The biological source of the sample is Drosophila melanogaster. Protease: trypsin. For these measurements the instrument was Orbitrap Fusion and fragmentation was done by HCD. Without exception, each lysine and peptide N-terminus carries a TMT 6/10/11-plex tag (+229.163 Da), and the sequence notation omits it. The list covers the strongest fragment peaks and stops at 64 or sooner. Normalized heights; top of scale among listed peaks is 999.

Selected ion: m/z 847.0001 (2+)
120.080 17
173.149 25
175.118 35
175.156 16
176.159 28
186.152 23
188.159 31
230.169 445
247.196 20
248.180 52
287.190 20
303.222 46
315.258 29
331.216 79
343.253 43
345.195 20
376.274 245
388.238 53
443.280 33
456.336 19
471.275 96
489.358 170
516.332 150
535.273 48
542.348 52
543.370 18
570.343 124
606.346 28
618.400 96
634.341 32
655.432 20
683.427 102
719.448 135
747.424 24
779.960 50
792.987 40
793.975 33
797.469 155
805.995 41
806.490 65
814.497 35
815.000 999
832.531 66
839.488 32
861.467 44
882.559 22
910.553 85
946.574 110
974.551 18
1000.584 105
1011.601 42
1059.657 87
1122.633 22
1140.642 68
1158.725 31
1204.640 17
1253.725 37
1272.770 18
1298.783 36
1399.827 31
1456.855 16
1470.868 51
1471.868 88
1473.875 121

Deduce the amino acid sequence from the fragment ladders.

Precursor (2+) at m/z 847.0001: neutral mass 1691.986 Da.

Here is the y series, read from the C-terminus and starting from water plus a proton (19.018):
y1 376.274: +357.256 = K(+229.16)
y2 489.358: +113.084 = L/I
y3 618.400: +129.042 = E
y4 719.448: +101.048 = T
y5 832.531: +113.083 = L/I
y6 946.574: +114.043 = N
y7 1059.657: +113.083 = L/I
y8 1158.725: +99.068 = V
Subtract the last y ion from the whole peptide (MH+): 534.27 = a gap (residues unknown)

In the b series, reading runs from the N-terminus and begins at a proton (1.007):
b1 331.216: +330.209 = T with the terminal +229.16
b2 388.238: +57.022 = G
b3 535.273: +147.035 = M(+15.99)
b4 634.341: +99.068 = V
b5 747.424: +113.083 = L/I
b6 861.467: +114.043 = N
b7 974.551: +113.084 = L/I
b9 1204.640: +230.089 = a gap that fits E + T, or M + V (order open)
Mass difference, last b ion to MH+ minus H2O: 470.34 = a gap that fits K(+229.16) + L/I (order open)

We match the spectrum to TGM(+15.99)VLNITELK, calculated mass 1691.990 Da. The steps do not tell L from I, so the letters chosen there are not shown by the ladders.

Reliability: firm
Fragment annotation:
whole tag: 230.169
a1: 303.222
b1: 331.216
y1: 376.274
b2: 388.238
b3-CH4SO: 471.275
y2: 489.358
b3: 535.273
b4-CH4SO: 570.343
a4: 606.346
y3: 618.400
b4: 634.341
b5-CH4SO: 683.427
y4: 719.448
b5: 747.424
b6-CH4SO: 797.469
parent-CH4SO++: 815.000
y5: 832.531
b6: 861.467
b7-CH4SO: 910.553
y6: 946.574
b7: 974.551
b8-CH4SO: 1011.601
y7: 1059.657
b9-CH4SO: 1140.642
y8: 1158.725
b9: 1204.640
b10-CH4SO: 1253.725
y10-CH4SO: 1298.783